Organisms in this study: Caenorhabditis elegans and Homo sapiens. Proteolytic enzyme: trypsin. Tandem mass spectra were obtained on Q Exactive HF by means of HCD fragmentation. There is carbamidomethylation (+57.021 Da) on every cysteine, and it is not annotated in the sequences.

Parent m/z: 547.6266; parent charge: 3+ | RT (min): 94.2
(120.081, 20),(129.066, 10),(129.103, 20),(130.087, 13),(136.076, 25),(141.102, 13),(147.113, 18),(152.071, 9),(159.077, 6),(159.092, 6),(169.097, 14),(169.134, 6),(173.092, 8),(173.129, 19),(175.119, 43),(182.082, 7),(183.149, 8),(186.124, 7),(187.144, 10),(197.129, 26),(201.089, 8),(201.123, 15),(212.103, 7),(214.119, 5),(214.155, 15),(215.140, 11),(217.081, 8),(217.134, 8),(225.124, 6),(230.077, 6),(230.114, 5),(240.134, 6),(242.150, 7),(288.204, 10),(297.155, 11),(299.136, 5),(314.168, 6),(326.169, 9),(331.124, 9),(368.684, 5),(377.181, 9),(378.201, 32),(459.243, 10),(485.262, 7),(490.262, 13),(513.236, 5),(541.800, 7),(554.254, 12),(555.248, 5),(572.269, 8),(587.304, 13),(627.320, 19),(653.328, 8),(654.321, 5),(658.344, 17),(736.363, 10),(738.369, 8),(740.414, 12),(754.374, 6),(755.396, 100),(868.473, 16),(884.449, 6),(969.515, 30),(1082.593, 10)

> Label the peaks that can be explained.
175.119: y1
377.181: y3
490.262: y4
627.320: y5
314.168: y5²⁺
740.414: y6
868.473: y7
969.515: y8
485.262: y8²⁺
1082.593: y9
541.800: y9²⁺
201.123: b2
240.134: b3-H2O
755.396: b8-H2O
884.449: b9-NH3
173.129: a2
212.103: int GTA-H2O
230.114: int GTA

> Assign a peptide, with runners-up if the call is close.
LSGTAEITQLHLSDR (very strong)

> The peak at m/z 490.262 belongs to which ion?
It is y4 at m/z 490.262: the last 4 residues (LSDR), charge 1+.

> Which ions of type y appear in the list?
y1, y3, y4, y5, y6, y7, y8 and y9.

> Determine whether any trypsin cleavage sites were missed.
None.